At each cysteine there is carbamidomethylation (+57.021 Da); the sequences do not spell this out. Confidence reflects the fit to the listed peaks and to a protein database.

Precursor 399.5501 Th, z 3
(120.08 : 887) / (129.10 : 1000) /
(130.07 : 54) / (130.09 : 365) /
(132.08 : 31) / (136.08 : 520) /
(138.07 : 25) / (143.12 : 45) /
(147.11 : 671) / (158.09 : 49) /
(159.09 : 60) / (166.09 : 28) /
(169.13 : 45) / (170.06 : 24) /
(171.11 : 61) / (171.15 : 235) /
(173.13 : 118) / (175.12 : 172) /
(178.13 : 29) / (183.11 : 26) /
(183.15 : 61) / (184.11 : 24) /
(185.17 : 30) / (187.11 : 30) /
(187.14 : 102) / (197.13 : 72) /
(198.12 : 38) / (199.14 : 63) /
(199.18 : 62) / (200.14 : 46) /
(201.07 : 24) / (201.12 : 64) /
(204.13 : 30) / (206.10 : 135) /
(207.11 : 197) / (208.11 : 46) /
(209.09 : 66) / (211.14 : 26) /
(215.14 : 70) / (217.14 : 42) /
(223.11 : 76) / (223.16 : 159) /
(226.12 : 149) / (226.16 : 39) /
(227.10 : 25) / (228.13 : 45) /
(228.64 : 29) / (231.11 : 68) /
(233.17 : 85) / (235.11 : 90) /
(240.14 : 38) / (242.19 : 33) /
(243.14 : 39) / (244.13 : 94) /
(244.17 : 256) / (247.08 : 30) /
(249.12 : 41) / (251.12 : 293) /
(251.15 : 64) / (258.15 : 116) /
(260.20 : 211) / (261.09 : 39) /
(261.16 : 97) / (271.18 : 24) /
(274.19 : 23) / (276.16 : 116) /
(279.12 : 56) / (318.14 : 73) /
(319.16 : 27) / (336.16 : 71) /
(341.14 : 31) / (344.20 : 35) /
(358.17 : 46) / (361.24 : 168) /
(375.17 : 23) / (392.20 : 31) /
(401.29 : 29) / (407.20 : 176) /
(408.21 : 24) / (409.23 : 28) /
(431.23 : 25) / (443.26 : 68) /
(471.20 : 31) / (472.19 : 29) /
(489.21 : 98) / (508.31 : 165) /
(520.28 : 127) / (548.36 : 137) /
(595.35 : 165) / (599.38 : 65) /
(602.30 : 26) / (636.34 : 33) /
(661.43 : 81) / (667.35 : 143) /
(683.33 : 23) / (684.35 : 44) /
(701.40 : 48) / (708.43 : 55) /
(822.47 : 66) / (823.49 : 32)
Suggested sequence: MDKNISFTLK [99%]
Modified residues: none; Elemental formula: C53H89N13O16S; Monoisotopic mass: 1195.6271 Da; Precursor mass error: +1.1 ppm; Bond coverage: 8 of 9; Measured neutral mass: 1195.628 Da; Order not shown by the fragments: M1-D2
Peak identities: 120.08 imm(F) | 129.10 y(1)-H2O | 130.09 y(1)-NH3 | 147.11 y(1) | 242.19 y(2)-H2O | 247.08 b(2) | 260.20 y(2) | 336.16 b(6)-H2O^2 | 358.17 internal-DKN | 361.24 y(3) | 375.17 b(3) | 443.26 internal-KNIS | 471.20 b(4)-H2O | 472.19 b(4)-NH3 | 489.21 b(4) | 508.31 y(4) | 595.35 y(5) | 602.30 b(5) | 708.43 y(6) | 822.47 y(7)

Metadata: The digestion used trypsin. Instrument used: Q Exactive HF. Fragmentation used: HCD.